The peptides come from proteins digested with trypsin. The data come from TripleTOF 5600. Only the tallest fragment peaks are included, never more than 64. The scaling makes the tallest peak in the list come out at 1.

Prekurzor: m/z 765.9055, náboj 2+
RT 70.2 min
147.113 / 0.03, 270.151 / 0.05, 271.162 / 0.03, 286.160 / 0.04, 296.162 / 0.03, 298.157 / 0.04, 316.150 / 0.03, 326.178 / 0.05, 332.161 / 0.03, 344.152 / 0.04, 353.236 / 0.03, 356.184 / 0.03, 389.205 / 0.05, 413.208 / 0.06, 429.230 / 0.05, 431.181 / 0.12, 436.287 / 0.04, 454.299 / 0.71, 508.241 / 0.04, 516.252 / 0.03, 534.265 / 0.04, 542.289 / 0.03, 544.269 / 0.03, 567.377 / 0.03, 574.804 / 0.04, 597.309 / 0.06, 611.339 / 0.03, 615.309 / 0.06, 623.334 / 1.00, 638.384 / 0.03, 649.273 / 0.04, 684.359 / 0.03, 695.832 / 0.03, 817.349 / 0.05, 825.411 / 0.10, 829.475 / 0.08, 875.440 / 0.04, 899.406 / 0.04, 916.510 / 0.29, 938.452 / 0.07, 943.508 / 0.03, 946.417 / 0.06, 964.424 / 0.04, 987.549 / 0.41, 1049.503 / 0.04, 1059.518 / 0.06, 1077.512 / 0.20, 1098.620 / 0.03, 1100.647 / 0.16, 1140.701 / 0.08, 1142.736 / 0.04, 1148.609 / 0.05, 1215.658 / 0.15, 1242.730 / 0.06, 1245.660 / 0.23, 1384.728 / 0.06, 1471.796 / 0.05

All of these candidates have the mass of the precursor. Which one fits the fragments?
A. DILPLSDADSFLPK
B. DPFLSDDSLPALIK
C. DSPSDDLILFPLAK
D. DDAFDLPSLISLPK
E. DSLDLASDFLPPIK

Chosen: E (DSLDLASDFLPPIK). Looking at matched b and y ions, we get 2 for A, 1 for B, 1 for C, 1 for D and 15 for E.

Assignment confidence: 99%
Interpreted peaks: 147.113 y1; 454.299 y4; 567.377 y5; 829.475 y7; 916.510 y8; 987.549 y9; 1100.647 y10; 1215.658 y11; 316.150 b3; 431.181 b4; 544.269 b5; 615.309 b6; 817.349 b8; 964.424 b9; 1077.512 b10; 436.287 y4-18; 946.417 b9-18; 1059.518 b10-18; 429.230 SLDL internal